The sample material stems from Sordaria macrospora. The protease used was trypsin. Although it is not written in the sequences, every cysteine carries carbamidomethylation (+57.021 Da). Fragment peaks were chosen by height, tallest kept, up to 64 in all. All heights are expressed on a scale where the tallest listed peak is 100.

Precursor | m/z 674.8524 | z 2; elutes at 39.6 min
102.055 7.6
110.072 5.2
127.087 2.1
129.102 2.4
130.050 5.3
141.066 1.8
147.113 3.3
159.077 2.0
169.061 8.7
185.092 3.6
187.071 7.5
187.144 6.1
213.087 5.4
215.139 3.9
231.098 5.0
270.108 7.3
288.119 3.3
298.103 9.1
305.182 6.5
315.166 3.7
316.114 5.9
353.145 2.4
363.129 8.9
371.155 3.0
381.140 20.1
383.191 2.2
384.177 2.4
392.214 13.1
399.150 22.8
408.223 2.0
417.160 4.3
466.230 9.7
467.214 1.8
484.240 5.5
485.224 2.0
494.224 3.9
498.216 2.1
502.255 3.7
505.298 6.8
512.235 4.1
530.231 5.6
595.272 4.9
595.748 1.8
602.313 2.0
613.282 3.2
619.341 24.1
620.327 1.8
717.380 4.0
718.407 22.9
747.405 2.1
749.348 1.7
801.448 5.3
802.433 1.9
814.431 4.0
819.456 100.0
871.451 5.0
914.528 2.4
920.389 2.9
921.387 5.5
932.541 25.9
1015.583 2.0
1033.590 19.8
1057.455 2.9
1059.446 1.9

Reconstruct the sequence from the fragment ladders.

The precursor sits at m/z 674.8524 with charge 2+, so the neutral mass is 1347.690 Da.

Take water plus a proton (19.018) as the start and read the y series from the C-terminus:
y1 147.113: +128.095 = K
y3 305.182: +158.069 = possibly A + S, or G + T (order not shown)
y4 392.214: +87.032 = S
y5 505.298: +113.084 = L/I
y6 619.341: +114.043 = N
y7 718.407: +99.066 = V
y8 819.456: +101.049 = T
y9 932.541: +113.085 = L/I
y10 1033.590: +101.049 = T
Spacing between the final y ion and MH+: 315.11 = possibly E + W (order not shown)

The b ions, taken from the N-terminus, build up from a proton (1.007):
b(n) 187.071: +186.064 = possibly W, or A + D, or E + G (order not shown)
b(n) 316.114: +129.043 = E
b(n) 417.160: +101.046 = T

Sequence with mass gaps: {186.064}ETLTVNLS{158.069}K. L stands for leucine or isoleucine, which have the same mass.

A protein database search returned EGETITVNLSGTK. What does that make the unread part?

- EG: calculated 186.064, observed 186.064
- GT: calculated 158.069, observed 158.069
The peptide's calculated mass is 1347.688 Da.

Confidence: confident
Marked peaks: 102.055 = a1+; 129.102 = y1-H2O+; 147.113 = y1+; 159.077 = a2+; 169.061 = b2-H2O+; 187.071 = b2+; 187.144 = TI-CO internal; 213.087 = ET-H2O internal; 215.139 = TI internal; 231.098 = ET internal; 288.119 = a3+; 298.103 = b3-H2O+; 305.182 = y3+; 315.166 = TVN internal; 316.114 = b3+; 392.214 = y4+; 399.150 = b4-H2O+; 417.160 = b4+; 505.298 = y5+; 512.235 = b5-H2O+; 602.313 = y6-NH3+; 613.282 = b6-H2O+; 619.341 = y6+; 718.407 = y7+; 801.448 = y8-H2O+; 802.433 = y8-NH3+; 819.456 = y8+; 914.528 = y9-H2O+; 932.541 = y9+; 1015.583 = y10-H2O+; 1033.590 = y10+